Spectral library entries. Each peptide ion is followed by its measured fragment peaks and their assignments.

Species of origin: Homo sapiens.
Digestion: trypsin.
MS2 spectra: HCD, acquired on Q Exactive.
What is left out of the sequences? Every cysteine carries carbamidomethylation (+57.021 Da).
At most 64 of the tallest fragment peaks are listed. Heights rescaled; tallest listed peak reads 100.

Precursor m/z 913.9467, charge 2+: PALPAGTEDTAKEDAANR
[
	126.054:14
	126.233:6
	129.102:7
	136.075:8
	138.055:47
	141.101:14 [a2]
	144.065:8
	168.065:22
	169.097:54 [b2]
	175.118:12 [y1]
	186.075:21
	204.086:44
	226.118:7 [internal PAG]
	282.180:15 [b3]
	366.139:14
	431.236:25 [y4]
	466.244:6
	546.266:7 [y5]
	571.237:11 [internal PAGTED]
	588.169:6
	675.304:8 [y6]
	689.311:19 [y13 2+]
	697.309:5
	697.811:7
	719.343:5
	724.833:7 [y14 2+]
	725.326:8
	729.826:6
	755.850:6
	764.355:11 [y15-H2O 2+]
	764.850:14 [y15-NH3 2+]
	773.358:100 [y15 2+]
	777.369:5
	780.328:5
	803.399:8 [y7]
	821.381:5 [y16-NH3 2+]
	829.895:21 [y16 2+]
	874.435:9 [y8]
	919.435:5
	931.470:10
	971.472:10
	975.486:19 [y9]
	982.938:8
	984.451:10
	986.479:6
	1007.016:5
	1025.554:11
	1060.470:5
	1090.499:10 [y10]
	1097.494:5
	1098.469:7
	1161.628:7
	1219.546:13 [y11]
	1320.592:13 [y12]
	1377.618:18 [y13]
	1389.621:8
	1392.601:6
	1393.586:9
	1448.647:10 [y14]
	1527.673:8
	1528.696:7 [y15-NH3]
	1545.711:62 [y15]
	1609.326:5
	1623.664:8
]
Certainty: 0.99